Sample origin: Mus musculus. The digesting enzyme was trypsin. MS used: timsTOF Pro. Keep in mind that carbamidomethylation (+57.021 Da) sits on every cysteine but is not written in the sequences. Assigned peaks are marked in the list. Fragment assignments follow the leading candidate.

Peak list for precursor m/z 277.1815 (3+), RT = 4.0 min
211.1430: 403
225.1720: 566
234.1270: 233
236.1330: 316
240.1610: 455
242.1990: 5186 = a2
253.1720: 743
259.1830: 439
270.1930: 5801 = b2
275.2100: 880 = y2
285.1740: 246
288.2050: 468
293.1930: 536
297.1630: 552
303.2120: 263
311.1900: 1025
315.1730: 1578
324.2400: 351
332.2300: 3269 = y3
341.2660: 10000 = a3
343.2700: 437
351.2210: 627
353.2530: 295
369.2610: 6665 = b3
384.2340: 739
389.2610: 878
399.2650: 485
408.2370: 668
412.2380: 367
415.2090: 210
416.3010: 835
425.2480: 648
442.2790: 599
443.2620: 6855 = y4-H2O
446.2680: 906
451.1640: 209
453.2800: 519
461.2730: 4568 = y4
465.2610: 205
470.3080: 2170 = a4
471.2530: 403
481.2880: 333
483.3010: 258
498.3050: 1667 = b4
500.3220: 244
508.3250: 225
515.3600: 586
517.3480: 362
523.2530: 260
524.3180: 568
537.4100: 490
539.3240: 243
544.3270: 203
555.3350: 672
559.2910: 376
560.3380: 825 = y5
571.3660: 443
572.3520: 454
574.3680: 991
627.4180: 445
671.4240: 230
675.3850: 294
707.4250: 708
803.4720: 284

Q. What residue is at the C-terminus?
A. Lysine (K).

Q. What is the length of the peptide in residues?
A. Residues: 7.

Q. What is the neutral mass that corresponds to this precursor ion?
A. (m/z − 1.00728) × 3 = 828.523 Da.

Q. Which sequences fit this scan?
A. RLVEGKK
How sure: good, 90%

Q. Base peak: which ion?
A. The ion observed at m/z 341.2660 is a3. It represents the first 3 residues (RLV), charge 1+, minus CO.